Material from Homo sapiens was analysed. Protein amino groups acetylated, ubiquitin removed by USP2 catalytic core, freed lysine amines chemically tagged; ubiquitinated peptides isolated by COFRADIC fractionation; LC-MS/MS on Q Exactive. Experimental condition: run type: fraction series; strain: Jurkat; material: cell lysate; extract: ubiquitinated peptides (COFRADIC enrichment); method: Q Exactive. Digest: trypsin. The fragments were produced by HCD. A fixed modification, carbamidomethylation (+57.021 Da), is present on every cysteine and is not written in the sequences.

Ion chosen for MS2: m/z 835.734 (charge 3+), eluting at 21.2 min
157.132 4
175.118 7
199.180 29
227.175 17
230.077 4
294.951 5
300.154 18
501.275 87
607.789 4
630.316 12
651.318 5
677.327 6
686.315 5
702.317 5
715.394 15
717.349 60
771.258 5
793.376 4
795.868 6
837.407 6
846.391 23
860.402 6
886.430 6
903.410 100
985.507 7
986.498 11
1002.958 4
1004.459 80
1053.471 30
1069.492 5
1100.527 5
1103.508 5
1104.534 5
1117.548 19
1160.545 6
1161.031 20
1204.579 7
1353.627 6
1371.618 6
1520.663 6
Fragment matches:
  175.118 y1 +R
  501.275 y4 +PQT
  630.316 y5 +E
  717.349 y6 +S
  846.391 y7 +E
  903.410 y8 +G
  1004.459 y9 +T
  1117.548 y10 +L
  1204.579 y11 +S
  1520.663 y14 +DNS
  886.430 b8
  985.507 b9 +V
  1100.527 b10 +D
  607.789 b11++ +N
  1002.958 b19++
  1371.618 b13-NH3
  686.315 b13-NH3++
  793.376 b15-NH3++
  230.077 internal DN
Likeliest peptide: (+42.01)-IISANGCKVDNSSLTGESEPQTR
Reliability: probable, 95%
PTMs: acetylation on the N-terminus; Formula: C101H169N31O41S; Theoretical neutral mass: 2504.1813 Da; Intensity explained: 68%; Bonds covered: 13 of 22; Source protein: Sodium/potassium-transporting ATPase subunit alpha-1 (ATP1A1, P05023); Organism: Homo sapiens; Stretches of unproven order: I1-K8, P20-T22